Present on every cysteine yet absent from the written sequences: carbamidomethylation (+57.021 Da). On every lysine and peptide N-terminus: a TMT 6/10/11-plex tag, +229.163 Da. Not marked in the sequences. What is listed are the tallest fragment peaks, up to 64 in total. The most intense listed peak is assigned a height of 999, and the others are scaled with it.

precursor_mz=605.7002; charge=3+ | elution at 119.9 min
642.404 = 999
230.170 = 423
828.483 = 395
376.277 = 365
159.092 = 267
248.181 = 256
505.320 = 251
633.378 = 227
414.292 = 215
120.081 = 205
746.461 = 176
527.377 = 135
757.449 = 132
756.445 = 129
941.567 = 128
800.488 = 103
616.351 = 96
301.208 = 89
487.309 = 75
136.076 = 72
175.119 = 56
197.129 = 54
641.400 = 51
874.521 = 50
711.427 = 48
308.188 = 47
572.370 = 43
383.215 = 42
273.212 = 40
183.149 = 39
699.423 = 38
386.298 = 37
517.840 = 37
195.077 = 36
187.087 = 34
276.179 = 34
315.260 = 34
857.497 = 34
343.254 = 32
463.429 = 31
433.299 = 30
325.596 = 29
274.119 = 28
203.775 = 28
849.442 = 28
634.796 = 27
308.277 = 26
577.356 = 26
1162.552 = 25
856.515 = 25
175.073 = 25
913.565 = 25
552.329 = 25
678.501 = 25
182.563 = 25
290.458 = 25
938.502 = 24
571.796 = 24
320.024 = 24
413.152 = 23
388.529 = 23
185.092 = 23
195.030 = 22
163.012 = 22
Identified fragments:
ion	m/z
imm W	159.09
cleaved tag	230.17
a(1)+	273.21
b(1)+	301.21
y(3)-H2O++	308.19
y(1)+	376.28
a(2)+	386.30
b(2)+	414.29
y(2)-H2O+	487.31
y(2)+	505.32
b(3)+	527.38
y(3)-NH3+	616.35
y(3)+	633.38
b(4)+	642.40
y(4)+	746.46
a(5)+	800.49
b(5)+	828.48
y(5)-H2O+	856.52
y(5)-NH3+	857.50
y(5)+	874.52
b(6)+	941.57
Candidate: ALIDWIQLQEK
Assignment confidence: very strong
Modifications: only the fixed ones
Formula: C79[13C]8H141N17[15N]2O22
Mass error: +4.4 ppm
Intensity explained: 68%
Organism: Mus musculus

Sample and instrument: The specimen is from Mus musculus. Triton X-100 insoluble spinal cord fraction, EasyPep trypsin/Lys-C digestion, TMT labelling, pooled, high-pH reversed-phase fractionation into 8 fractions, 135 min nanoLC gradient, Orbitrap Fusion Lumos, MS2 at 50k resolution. Recorded for this sample: material: spinal cord, Triton X-100 insoluble fraction; extract: 0.5% Triton X-100 insoluble fraction. Digestion: trypsin. Mass spectrometer: Orbitrap Fusion Lumos.